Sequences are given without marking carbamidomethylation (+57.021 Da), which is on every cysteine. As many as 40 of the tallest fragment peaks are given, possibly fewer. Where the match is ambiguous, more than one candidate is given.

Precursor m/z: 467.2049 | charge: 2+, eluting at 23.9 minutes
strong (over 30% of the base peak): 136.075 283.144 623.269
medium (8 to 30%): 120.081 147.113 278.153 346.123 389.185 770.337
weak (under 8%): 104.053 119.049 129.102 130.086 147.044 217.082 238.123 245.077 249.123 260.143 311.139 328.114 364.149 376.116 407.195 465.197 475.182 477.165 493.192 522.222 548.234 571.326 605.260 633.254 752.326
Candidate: YFTDEMK - high, 99%
Chemical formula: C42H60N8O14S; Calculated mass: 932.3950 Da; Precursor error: +0.3 ppm; Backbone bonds with an ion: 6 of 6; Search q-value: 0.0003; Organism: Homo sapiens
Fragment assignments: 147.113 -> y(1) | 278.153 -> y(2) | 407.195 -> y(3) | 522.222 -> y(4) | 623.269 -> y(5) | 770.337 -> y(6) | 311.139 -> b(2) | 129.102 -> y(1)-H2O | 130.086 -> y(1)-NH3 | 260.143 -> y(2)-H2O | 389.185 -> y(3)-H2O | 605.260 -> y(5)-H2O | 752.326 -> y(6)-H2O | 283.144 -> a(2) | 217.082 -> TD internal | 245.077 -> DE internal | 249.123 -> FT internal | 328.114 -> TDE-H2O internal | 346.123 -> TDE internal | 364.149 -> FTD internal | 376.116 -> DEM internal | 477.165 -> TDEM internal | 493.192 -> FTDE internal | 104.053 -> immonium M | 120.081 -> immonium F | 136.075 -> immonium Y

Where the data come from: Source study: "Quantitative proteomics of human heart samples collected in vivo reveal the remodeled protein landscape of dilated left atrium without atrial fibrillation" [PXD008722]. Material from Homo sapiens was analysed. Proteins were cut into peptides with trypsin. Instrument used: Q Exactive. Fragmentation used: HCD.